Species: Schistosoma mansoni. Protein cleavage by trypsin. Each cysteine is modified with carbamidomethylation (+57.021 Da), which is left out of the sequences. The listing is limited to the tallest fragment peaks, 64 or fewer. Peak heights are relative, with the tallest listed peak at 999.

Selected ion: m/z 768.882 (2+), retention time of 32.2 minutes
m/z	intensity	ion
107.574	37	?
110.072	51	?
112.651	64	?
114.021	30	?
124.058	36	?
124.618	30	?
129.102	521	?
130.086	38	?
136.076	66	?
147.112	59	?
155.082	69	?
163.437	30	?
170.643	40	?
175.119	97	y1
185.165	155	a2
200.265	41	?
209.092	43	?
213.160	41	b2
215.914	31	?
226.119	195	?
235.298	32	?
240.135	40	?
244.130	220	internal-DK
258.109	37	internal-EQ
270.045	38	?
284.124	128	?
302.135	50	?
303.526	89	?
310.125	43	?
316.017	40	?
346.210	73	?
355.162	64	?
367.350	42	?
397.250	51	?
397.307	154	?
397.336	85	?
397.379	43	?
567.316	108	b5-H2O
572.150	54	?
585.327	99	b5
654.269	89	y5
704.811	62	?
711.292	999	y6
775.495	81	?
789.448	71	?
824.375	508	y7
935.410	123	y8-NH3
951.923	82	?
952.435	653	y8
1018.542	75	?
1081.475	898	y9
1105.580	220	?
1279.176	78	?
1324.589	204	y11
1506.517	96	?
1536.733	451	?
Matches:
1) VLDKEQIGSMCTR (high)
PTMs: only the fixed ones; Molecular formula: C62H109N19O22S2; Source protein: 26S proteasome non-ATPase regulatory subunit 13 (C4QP66); Location: 352-364; Species: Schistosoma mansoni; Neutral mass: 1535.749 Da; Residues whose order the peaks leave open: V1-L2, D3-K4, S9-T12
Apparently also in the isolation window: ATEMSTQTASLAAQK (2+, m/z 769.38): y1 147.11, b3 302.14, y3 346.21, y8 789.45, y11 1105.58